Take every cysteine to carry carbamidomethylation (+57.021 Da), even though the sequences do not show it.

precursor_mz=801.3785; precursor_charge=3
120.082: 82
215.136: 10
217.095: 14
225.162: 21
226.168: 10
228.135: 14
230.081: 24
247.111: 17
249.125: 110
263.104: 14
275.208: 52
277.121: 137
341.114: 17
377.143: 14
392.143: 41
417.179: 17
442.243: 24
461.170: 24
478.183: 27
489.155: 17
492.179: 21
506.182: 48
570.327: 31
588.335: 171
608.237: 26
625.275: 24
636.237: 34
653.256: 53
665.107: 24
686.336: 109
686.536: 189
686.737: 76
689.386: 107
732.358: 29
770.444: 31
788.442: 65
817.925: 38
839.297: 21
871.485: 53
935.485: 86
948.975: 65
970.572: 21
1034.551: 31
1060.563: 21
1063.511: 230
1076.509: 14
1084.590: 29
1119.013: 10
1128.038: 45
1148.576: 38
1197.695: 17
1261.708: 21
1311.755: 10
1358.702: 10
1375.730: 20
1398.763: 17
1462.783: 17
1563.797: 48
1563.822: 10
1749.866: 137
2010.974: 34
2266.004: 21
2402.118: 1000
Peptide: FEDNFDATSNLNVM[Oxidation]VTPTDKK
Chance of being right: 99%
Calculated monoisotopic mass: 2401.1108 Da; Error: +1.2 ppm; Matched intensity: 77%; Bonds covered: 16 of 20; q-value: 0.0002; Species: Arabidopsis thaliana; Measured neutral mass: 2401.114 Da; Order taken from the database: N10-L11, P17-D19
What each peak is: 2402.118 -> p, 1063.511 -> y19^2, 588.335 -> y5, 277.121 -> b2, 1749.866 -> y16, 249.125 -> a2, 689.386 -> y6, 935.485 -> y8, 120.082 -> immonium F, 788.442 -> y7, 948.975 -> y17^2, 653.256 -> b5, 871.485 -> y8-CH4SO, 275.208 -> y2, 506.182 -> b4, 1563.797 -> y14, 1128.038 -> y20^2, 392.143 -> b3, 817.925 -> y15^2, 1148.576 -> y10, 636.237 -> b5-NH3, 2010.974 -> y18, 570.327 -> y5-H2O, 770.444 -> y7-H2O, 1034.551 -> y9, 1375.730 -> y12, 247.111 -> internal VM[Oxidation], 489.155 -> b4-NH3, 1398.763 -> y13-CH4SO, 1462.783 -> y13, 228.135 -> internal NL, 263.104 -> internal FD, 377.143 -> internal DNF, 1119.013 -> y20-H2O^2, 1358.702 -> y12-NH3

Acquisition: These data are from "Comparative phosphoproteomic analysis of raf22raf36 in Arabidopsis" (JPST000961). The sample under study is from Arabidopsis thaliana. Digested with trypsin. Acquisition was done on TripleTOF 5600.